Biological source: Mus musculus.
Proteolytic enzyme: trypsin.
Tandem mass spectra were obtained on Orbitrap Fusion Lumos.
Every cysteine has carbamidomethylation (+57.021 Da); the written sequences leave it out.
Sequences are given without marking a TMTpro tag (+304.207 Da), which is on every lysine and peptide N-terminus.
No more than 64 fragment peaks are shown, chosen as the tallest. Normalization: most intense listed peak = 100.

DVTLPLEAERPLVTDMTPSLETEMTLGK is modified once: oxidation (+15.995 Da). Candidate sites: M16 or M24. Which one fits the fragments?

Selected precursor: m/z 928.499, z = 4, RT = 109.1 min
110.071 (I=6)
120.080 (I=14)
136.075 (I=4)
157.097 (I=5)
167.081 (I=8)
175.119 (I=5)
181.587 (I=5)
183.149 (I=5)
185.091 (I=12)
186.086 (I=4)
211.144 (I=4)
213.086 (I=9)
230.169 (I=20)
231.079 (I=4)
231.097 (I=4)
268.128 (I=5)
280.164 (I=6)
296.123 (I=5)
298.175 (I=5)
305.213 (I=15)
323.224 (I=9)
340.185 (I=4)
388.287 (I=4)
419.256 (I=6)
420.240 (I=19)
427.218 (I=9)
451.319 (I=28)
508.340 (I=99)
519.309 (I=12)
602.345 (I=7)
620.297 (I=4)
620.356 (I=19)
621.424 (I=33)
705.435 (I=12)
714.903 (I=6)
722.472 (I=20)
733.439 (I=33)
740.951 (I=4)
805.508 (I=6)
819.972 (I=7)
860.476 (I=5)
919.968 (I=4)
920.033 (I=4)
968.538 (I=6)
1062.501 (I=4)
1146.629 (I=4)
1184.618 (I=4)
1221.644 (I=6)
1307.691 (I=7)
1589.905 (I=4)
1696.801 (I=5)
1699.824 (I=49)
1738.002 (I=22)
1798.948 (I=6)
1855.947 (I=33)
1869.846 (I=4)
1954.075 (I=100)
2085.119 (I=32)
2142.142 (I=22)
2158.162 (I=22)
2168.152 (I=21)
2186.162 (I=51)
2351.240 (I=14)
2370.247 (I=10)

The site turns out to be M24: DVTLPLEAERPLVTDMTPSLETEM(+15.99)TLGK. When tested against b16 at 2085.119 and b19 at 2370.247, the placement at M24 holds and the placement at M16 does not.

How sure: high
Fragment assignments: y1 = 451.319; y2 = 508.340; y3 = 621.424; y4 = 722.472; b1 = 420.240; b2 = 519.309; b3 = 620.356; b4 = 733.439; b10^2+ = 714.903; b12^2+ = 819.972; b13 = 1738.002; b14^2+ = 920.033; b15 = 1954.075; b16 = 2085.119; b17 = 2186.162; b19 = 2370.247; y5-CH4SO = 805.508; b3-H2O = 602.345; b15-H2O^2+ = 968.538; b17-H2O = 2168.152; a17 = 2158.162; internal PS-CO = 157.097; internal PS-H2O = 167.081; internal LP-CO = 183.149; internal PS = 185.091; internal LP = 211.144; internal ET-H2O = 213.086; internal ET = 231.097; internal PSL-H2O = 280.164; internal PSL = 298.175; internal PLE = 340.185; internal PSLE = 427.218; intact tag = 305.213